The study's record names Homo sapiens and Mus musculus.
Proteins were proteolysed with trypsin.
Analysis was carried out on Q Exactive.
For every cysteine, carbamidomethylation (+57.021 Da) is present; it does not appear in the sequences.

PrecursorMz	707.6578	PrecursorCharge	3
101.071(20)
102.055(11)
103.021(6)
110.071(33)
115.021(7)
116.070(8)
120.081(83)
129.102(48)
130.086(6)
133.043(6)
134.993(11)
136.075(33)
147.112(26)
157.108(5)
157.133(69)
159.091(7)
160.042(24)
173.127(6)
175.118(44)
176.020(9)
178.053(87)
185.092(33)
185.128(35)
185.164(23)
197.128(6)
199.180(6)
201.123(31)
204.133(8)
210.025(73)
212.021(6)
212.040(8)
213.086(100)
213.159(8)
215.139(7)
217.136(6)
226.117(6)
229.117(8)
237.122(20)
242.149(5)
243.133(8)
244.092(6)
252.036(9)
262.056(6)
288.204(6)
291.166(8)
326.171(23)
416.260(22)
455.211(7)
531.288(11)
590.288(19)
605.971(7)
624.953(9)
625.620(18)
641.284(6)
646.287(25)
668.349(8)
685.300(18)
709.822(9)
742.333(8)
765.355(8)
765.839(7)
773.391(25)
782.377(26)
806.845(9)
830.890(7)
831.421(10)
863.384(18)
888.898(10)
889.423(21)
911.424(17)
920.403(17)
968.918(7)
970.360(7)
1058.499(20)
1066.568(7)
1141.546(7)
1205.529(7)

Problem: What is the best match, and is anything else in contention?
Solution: ALPDIENYM[Oxidation]FENHDQLR (prob. 0.99)

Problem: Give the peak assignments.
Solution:
175.118 y(1)
288.204 y(2)
416.260 y(3)
531.288 y(4)
668.349 y(5)
782.377 y(6)
911.424 y(7)
1058.499 y(8)
1205.529 y(9)
920.403 y(14)^2+
968.918 y(15)^2+
646.287 y(15)^3+
185.128 b(2)
157.108 y(1)-H2O
765.355 y(6)-NH3
157.133 a(2)
326.171 int. LPD
455.211 int. PDIE
101.071 immonium Q
102.055 immonium E
110.071 immonium H
120.081 immonium F
136.075 immonium Y